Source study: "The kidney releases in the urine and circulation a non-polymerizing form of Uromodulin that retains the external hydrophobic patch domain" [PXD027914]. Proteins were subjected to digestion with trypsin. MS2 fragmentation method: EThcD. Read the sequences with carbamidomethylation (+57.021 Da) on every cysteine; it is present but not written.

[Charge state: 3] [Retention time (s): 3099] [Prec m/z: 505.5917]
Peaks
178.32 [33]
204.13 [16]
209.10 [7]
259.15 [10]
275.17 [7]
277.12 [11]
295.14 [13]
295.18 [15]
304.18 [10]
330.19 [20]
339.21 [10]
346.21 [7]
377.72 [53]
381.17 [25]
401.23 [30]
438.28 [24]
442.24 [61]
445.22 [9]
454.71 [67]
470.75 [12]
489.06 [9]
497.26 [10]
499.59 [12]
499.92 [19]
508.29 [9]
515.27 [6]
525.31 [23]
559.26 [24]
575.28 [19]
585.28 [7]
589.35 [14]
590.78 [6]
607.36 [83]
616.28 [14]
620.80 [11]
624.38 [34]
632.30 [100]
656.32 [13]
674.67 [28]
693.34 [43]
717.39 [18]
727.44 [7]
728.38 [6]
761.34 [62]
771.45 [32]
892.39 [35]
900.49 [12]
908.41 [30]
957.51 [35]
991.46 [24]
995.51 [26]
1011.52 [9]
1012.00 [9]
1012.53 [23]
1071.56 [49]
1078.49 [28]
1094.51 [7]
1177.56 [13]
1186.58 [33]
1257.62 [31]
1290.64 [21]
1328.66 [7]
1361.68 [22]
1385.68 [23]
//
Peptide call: HALVSVFEGNDAAGK, 0.99
Mods: none
Chemical formula: C66H103N19O22
Calculated mass: 1513.7525 Da
Precursor error: +0.5 ppm
Explained intensity: 84%
Bond coverage: 14 of 14
Precursor neutral mass: 1513.753 Da
Peak identities:
y7 632.30
b6 607.36
y9++ 454.71
y8 761.34
b8++ 442.24
b7++ 377.72
c10 1071.56
c14++ 693.34
z9 892.39
c9 957.51
c6 624.38
c11 1186.58
c7 771.45
c12 1257.62
y9 908.41
z11 1078.49
y8++ 381.17
z6 559.26
c4 438.28
z10 991.46
c14 1385.68
c5 525.31
z14 1361.68
z13 1290.64
z4 330.19
precursor-NH3+++ 499.92
y6 575.28
y2 204.13
b6-H2O++ 295.18
z7 616.28
b6-H2O 589.35
z12 1177.56
b13++ 656.32
b9++ 470.75
c8 900.49
precursor-H2O+++ 499.59
b12++ 620.80
int. FE 277.12
b6++ 304.18
z3 259.15
c3 339.21
z5 445.22
b5 508.29
c13 1328.66
b2 209.10
y11 1094.51
y3 275.17
b11++ 585.28
y4 346.21